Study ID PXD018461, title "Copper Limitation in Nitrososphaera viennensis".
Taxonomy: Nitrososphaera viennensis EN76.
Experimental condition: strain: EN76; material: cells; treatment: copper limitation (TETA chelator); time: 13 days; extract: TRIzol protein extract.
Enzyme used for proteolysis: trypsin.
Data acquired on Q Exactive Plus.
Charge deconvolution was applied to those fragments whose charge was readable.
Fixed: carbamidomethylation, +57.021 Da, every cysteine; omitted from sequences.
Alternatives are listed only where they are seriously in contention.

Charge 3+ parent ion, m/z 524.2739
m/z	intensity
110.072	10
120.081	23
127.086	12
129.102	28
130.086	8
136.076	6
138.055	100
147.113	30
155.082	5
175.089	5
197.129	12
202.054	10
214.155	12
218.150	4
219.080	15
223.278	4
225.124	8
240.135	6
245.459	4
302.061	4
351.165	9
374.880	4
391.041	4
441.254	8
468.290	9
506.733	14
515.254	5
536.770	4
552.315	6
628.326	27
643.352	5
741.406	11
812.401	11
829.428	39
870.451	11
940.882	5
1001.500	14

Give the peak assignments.
147.113: y1, 218.150: y2, 468.290: y4, 628.326: y5, 741.406: y6, 870.451: y7, 1001.500: y8, 536.770: y9²⁺, 129.102: y1-H2O, 130.086: y1-NH3, 225.124: b2-NH3, 552.315: b6-H2O, 812.401: b8-H2O, 214.155: a2, 110.072: imm(H)

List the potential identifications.
QLGSLAMELCHLAK - 99%